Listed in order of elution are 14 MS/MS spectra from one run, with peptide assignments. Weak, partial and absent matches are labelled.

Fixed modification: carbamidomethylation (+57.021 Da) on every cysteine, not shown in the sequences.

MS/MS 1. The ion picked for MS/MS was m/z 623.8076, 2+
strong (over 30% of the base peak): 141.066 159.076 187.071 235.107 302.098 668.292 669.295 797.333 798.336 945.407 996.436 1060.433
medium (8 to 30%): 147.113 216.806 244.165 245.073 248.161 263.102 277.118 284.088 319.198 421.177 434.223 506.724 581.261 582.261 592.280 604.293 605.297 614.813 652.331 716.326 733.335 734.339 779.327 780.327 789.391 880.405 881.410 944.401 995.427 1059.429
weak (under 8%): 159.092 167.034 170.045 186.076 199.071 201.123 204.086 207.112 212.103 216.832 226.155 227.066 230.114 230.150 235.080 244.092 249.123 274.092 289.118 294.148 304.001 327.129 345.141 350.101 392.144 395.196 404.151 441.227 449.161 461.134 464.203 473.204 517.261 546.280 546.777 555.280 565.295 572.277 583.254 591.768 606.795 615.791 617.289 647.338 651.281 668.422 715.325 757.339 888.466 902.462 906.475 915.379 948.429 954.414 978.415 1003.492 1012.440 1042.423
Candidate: ENTLHSYGTPK (confidence 90%)
Mass error: +1.3 ppm
Annotation:
147.113 y1 +K
244.165 y2 +P
565.295 y5 +YGT
652.331 y6 +S
789.391 y7 +H
395.196 y7^2
902.462 y8 +L
244.092 b2 +EN
345.141 b3 +T
226.155 y2-18
227.066 b2-17
327.129 b3-18
Likely also present: GEDFESM(ox)DATK (2+), giving b2 187.071, y2 248.161, b3 302.098, y3 319.198, y4 434.223, y5 581.261, y6 668.292, y7 797.333, y8 944.401, y9 1059.429

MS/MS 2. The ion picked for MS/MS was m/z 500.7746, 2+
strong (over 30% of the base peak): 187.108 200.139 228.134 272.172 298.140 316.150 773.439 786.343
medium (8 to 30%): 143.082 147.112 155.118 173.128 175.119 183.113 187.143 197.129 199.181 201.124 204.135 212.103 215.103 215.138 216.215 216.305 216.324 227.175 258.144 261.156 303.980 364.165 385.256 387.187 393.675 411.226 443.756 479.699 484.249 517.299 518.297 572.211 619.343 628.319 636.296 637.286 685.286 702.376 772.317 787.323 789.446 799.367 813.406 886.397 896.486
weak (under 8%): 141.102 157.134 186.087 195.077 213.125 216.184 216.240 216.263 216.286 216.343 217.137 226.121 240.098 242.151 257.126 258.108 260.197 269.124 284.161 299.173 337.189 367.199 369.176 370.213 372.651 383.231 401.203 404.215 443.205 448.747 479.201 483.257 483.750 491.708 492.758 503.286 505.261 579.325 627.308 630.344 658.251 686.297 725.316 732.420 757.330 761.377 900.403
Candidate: NPGITSAVNK (confidence 90%)
Mass error: -0.3 ppm
Annotation:
147.112 y1 +K
261.156 y2 +N
518.297 y5 +SAV
619.343 y6 +T
732.420 y7 +I
789.446 y8 +G
443.756 y9^2 +P
212.103 b2 +NP
269.124 b3 +G
483.257 b5 +IT
195.077 b2-17

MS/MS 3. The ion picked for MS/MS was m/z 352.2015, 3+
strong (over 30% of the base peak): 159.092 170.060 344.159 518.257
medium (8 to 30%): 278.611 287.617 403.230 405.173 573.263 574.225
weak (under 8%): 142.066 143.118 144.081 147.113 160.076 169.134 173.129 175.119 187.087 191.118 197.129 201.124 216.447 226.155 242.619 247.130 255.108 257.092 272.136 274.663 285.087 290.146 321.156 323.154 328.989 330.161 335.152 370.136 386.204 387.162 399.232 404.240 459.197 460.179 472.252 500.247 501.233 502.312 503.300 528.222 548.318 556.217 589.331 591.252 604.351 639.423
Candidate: SGIGHETLLK (confidence 60%) / another sequence or form (confidence 40%)
Annotation:
147.113 y1 +K
399.232 y7^2

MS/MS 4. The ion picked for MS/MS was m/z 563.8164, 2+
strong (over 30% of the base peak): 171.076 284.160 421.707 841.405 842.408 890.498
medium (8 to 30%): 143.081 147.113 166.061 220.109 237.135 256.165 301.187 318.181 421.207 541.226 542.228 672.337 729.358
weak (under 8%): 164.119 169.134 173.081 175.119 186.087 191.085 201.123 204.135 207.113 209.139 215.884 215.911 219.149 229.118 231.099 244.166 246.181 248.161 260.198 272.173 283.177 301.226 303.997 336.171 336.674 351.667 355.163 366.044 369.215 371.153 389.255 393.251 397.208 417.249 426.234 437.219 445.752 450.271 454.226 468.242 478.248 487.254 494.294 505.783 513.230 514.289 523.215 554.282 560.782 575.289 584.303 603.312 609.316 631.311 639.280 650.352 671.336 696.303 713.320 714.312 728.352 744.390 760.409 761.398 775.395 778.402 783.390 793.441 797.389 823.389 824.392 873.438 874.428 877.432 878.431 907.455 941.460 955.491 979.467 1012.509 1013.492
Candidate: VHPALDAYIK (confidence 90%)
Mass error: +0.0 ppm
Annotation:
147.113 y1 +K
260.198 y2 +I
494.294 y4 +AY
609.316 y5 +D
793.441 y7 +AL
890.498 y8 +P
445.752 y8^2
514.289 y9^2 +H
237.135 b2 +VH
209.139 a2

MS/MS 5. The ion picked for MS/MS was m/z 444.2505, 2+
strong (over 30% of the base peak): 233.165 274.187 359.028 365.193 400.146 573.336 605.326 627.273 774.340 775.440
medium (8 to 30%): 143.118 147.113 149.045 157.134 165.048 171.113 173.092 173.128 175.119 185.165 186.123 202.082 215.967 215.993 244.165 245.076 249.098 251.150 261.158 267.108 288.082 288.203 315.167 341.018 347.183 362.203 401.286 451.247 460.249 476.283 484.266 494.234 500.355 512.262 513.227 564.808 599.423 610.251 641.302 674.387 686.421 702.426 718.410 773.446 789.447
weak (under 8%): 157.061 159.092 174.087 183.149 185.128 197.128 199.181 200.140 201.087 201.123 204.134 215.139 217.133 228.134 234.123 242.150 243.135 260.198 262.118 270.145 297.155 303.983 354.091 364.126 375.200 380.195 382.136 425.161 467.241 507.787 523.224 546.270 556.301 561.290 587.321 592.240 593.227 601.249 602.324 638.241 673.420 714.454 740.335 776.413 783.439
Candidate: NSLLADVR (confidence 90%)
Mass error: -0.9 ppm
Annotation:
175.119 y1 +R
274.187 y2 +V
460.249 y4 +AD
573.336 y5 +L
686.421 y6 +L
773.446 y7 +S
202.082 b2 +NS
315.167 b3 +L
297.155 b3-18
174.087 a2

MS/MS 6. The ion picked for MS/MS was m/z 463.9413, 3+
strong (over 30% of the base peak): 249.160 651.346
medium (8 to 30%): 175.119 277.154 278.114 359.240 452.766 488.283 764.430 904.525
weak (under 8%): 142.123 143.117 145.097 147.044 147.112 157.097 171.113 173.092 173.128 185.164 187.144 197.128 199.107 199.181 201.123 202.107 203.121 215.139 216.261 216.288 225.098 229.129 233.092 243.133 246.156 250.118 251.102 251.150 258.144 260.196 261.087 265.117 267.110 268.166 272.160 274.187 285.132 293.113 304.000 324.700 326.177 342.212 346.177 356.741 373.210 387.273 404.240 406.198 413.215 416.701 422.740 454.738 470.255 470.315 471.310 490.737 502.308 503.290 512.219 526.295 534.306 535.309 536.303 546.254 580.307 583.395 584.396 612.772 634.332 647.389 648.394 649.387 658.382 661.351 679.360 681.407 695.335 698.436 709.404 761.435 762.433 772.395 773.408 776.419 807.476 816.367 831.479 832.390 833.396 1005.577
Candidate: ITAVTPPAHLIEK (confidence 90%)
Mass error: -0.5 ppm
Annotation:
147.112 y1 +K
807.476 y7
404.240 y7^2
904.525 y8 +P
452.766 y8^2
1005.577 y9 +T
503.290 y9^2
215.139 b2 +IT
258.144 y2-18
197.128 b2-18
268.166 b3-18
187.144 a2
Likely also present: YLYEIAR (2+), giving y1 175.119, y2 246.156, b2 277.154, y3 359.240, y4 488.283, y5 651.346, y6 764.430

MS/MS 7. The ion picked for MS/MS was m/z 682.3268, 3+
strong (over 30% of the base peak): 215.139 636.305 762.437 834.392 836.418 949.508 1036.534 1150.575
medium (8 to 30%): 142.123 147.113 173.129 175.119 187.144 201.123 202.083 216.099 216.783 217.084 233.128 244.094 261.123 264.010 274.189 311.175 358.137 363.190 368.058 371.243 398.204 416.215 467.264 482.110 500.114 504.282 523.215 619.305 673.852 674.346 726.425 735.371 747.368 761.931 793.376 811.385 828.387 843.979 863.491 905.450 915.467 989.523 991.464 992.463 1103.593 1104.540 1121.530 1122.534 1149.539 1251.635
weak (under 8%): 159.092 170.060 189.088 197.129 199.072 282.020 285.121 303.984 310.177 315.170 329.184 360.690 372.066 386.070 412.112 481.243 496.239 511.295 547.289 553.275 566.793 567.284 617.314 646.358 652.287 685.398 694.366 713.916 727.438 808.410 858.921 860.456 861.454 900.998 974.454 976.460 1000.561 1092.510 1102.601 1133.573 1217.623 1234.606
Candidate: APLNAPCSLESASQDTEVR (confidence 90%)
Mass error: +2.7 ppm
Annotation:
175.119 y1 +R
274.189 y2 +V
504.282 y4 +TE
619.305 y5 +D
747.368 y6 +Q
834.392 y7 +S
905.450 y8 +A
992.463 y9 +S
1121.530 y10 +E
1234.606 y11 +L
467.264 b5
811.385 b8 +PCS
974.454 y9-18
547.289 b6-17
793.376 b8-18
1122.534 b11-18
Likely also present: ITNSLTVLCSEK (2+), giving y1 147.113, b2 215.139, b3 329.184, y3 363.190, b4 416.215, y5 636.305, y6 735.371, y7 836.418, y8 949.508, y9 1036.534, y11 1251.635

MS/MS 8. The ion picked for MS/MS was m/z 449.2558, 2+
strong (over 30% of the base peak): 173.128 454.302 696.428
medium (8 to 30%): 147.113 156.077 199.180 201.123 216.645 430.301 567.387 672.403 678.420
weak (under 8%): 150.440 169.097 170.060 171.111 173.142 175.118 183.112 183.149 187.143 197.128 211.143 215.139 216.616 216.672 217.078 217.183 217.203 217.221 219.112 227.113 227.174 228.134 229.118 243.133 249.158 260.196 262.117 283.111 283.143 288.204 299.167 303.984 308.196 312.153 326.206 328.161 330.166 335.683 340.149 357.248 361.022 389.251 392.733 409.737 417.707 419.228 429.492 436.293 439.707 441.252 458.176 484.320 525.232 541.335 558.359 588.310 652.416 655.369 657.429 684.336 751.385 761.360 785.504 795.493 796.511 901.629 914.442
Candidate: (pyro)-QEVQGLIK (confidence 90%)
Mass error: +0.4 ppm
Annotation:
147.113 y1 +K
260.196 y2 +I
430.301 y4 +GL
558.359 y5 +Q
657.429 y6 +V
340.149 b3 +(pyro)-QEV
525.232 b5 +QG
751.385 b7 +LI
541.335 y5-17
312.153 a3
Likely also present: TVELPPLK (2+), giving b2 201.123, b3 330.166, y3 357.248, y4 454.302, y5 567.387, y6 696.428, y7 795.493

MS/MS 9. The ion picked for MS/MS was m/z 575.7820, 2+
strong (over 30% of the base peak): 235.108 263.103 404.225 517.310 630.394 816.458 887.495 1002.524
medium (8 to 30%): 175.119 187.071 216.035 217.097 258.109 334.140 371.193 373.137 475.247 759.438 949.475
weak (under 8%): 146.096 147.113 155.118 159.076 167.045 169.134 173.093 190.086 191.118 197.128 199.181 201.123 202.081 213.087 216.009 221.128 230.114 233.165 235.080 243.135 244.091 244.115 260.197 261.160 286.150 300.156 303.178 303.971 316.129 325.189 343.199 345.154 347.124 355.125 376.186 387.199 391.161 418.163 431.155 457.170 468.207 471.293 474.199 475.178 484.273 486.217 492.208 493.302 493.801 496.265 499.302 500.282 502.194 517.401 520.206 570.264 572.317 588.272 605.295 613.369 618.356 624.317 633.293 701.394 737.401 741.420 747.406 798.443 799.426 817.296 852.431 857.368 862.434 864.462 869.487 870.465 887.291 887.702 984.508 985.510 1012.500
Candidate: SNPDIQAFMK (confidence 90%)
Mass error: +0.5 ppm
Annotation:
147.113 y1 +K
496.265 y4 +AFM
624.317 y5 +Q
737.401 y6 +I
852.431 y7 +D
949.475 y8 +P
475.247 y8^2
202.081 b2 +SN
Likely also present: FDAGELITQR (2+), giving y1 175.119, b2 263.103, y2 303.178, b3 334.140, b4 391.161, y3 404.225, y4 517.310, b5 520.206, y5 630.394, b6 633.293, y6 759.438, y7 816.458, y8 887.495, y9 1002.524

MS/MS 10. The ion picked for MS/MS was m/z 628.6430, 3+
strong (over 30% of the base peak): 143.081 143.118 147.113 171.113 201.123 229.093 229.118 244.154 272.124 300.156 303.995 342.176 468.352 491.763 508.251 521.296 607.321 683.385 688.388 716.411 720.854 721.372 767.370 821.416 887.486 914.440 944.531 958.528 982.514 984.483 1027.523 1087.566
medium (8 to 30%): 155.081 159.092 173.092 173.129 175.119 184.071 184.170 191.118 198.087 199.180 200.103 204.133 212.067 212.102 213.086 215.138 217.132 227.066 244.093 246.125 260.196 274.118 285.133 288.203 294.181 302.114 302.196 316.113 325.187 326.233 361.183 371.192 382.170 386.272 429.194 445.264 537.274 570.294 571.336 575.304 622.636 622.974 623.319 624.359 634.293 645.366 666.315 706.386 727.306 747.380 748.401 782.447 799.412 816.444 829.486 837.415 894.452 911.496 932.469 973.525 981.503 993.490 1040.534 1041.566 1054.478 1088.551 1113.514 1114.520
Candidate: QDTVWDVEEVPRPEGK (confidence 90%)
Mass error: +0.6 ppm
Annotation:
147.113 y1 +K
204.133 y2 +G
683.385 y6
782.447 y7 +V
911.496 y8 +E
1040.534 y9 +E
720.854 y12^2 +WDV
244.093 b2 +QD
894.452 y8-17
227.066 b2-17
727.306 b6-18
767.370 b13-18^2
622.636 p-18^3
622.974 p-17^3
159.092 imm. W
Likely also present: AAEYDVVFGER (2+), giving b2 143.081, y1 175.119, b3 272.124, y3 361.183, y4 508.251, y5 607.321, y6 706.386, y7 821.416, y9 1113.514

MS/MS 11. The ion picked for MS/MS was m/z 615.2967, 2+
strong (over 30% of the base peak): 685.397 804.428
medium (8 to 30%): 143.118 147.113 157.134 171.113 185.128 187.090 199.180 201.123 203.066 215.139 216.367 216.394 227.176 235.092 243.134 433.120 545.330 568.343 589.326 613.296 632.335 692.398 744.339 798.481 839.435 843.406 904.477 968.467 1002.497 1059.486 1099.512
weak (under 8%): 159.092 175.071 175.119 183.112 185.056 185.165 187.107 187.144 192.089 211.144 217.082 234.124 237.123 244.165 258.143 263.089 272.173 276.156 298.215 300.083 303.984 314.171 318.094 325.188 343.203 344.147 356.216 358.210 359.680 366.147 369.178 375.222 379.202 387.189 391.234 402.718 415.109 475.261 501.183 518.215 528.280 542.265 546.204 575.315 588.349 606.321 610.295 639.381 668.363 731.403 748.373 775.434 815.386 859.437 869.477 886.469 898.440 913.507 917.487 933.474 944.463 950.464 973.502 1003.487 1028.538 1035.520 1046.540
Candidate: AVDTVMAYMTK (confidence 99%)
Mass error: -3.5 ppm
Annotation:
147.113 y1 +K
379.202 y3 +MT
542.265 y4 +Y
613.296 y5 +A
744.339 y6 +M
843.406 y7 +V
944.463 y8 +T
1059.486 y9 +D
171.113 b2 +AV
387.189 b4 +DT
369.178 b4-18
143.118 a2
258.143 a3
Likely also present: MMEM(ox)FGLVEK (2+), giving b2 263.089, y2 276.156, y3 375.222, y5 545.330, y6 692.398, y7 839.435, y9 1099.512

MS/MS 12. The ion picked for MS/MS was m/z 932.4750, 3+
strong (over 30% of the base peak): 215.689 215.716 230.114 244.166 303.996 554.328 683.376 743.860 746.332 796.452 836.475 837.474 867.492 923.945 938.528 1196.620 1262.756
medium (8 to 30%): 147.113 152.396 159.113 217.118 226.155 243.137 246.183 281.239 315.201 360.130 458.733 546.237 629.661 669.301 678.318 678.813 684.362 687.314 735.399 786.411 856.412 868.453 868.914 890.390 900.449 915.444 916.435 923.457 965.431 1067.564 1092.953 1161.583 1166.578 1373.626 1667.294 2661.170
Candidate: TNTEPARAEASSSALLEEAALEPAAAPK (confidence 90%)
Mass error: +1.7 ppm
Annotation:
147.113 y1 +K
244.166 y2 +P
315.201 y3 +A
554.328 y6 +PAA
683.376 y7 +E
796.452 y8 +L
867.492 y9 +A
938.528 y10 +A
1067.564 y11 +E
1196.620 y12 +E
1373.626 b14
687.314 b14^2
743.860 b15^2 +L
226.155 y2-18
678.318 b14-18^2
678.813 b14-17^2
856.412 b17-17^2

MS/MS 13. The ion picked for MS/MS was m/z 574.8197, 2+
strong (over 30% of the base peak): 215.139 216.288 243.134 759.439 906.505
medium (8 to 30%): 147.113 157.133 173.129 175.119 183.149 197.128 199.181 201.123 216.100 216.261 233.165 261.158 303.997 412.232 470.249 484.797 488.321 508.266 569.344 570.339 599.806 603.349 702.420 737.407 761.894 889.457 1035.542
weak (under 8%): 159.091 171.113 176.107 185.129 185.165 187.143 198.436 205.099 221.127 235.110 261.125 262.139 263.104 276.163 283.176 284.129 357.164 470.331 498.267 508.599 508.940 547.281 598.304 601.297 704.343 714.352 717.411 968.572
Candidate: IEFGVDVITR (confidence 99%)
Mass error: +1.0 ppm
Annotation:
175.119 y1 +R
276.163 y2 +T
488.321 y4 +VI
603.349 y5 +D
702.420 y6 +V
759.439 y7 +G
906.505 y8 +F
1035.542 y9 +E
243.134 b2 +IE
215.139 a2

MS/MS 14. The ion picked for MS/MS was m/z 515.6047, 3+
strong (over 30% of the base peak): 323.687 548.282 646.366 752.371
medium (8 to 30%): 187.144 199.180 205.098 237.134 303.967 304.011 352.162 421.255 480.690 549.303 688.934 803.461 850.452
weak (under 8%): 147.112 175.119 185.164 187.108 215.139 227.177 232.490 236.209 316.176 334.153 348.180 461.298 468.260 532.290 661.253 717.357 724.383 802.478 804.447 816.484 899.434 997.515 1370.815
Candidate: HVDPVFGFPQFVR (confidence 99%)
Mass error: -0.8 ppm
Annotation:
175.119 y1 +R
421.255 y3 +FV
646.366 y5 +PQ
323.687 y5^2
850.452 y7 +GF
997.515 y8 +F
237.134 b2 +HV
352.162 b3 +D
548.282 b5 +PV
348.180 b6^2 +F
752.371 b7 +G
899.434 b8 +F
532.290 y4-17
334.153 b3-18
205.098 internal FG

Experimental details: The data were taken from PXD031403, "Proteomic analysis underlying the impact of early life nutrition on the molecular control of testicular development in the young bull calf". The sample is from Bos taurus. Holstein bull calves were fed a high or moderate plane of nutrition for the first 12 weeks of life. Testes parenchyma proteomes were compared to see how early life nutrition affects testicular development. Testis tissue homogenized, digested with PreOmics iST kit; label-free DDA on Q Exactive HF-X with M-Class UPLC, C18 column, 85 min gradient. Experimental condition: material: testes parenchyma. Proteolysis: trypsin. The data were collected using HCD fragmentation.